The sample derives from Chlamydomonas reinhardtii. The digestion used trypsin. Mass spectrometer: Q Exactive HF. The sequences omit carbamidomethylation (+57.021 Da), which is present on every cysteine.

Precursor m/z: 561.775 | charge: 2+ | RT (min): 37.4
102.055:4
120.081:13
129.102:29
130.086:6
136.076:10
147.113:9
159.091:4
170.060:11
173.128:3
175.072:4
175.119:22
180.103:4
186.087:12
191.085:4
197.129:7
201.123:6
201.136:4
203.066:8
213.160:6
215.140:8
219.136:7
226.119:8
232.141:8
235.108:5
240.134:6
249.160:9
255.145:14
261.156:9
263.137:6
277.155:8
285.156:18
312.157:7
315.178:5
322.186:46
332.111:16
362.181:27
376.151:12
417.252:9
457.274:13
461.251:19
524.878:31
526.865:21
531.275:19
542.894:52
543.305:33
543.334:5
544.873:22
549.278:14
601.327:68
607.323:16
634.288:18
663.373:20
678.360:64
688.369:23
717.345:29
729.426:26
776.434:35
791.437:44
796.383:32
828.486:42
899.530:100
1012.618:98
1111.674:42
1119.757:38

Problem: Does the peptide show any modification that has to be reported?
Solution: Modifications to report: none.

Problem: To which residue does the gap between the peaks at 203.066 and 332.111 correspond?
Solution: Observed difference: 129.045. Matching residue: glutamate (E). Residue mass: 129.043.

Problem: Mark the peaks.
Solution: 175.119 y1 +R, 322.186 y2 +F, 607.323 y5 +IGD, 678.360 y6 +A, 791.437 y7 +I, 203.066 b2 +SD, 332.111 b3 +E, 175.072 a2, 102.055 immonium E, 120.081 immonium F

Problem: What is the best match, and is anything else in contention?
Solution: SDEIAIGDFR
Chance of being right: 0.99

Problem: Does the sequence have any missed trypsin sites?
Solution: No missed cleavages.

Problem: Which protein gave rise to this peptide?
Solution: Protein kinase domain-containing protein (CHLRE_03g168150v5, A0A2K3DWW9), residues 195 to 204.

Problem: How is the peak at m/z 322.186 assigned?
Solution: That's y2 at m/z 322.186, in other words the last 2 residues (FR), charge 1+.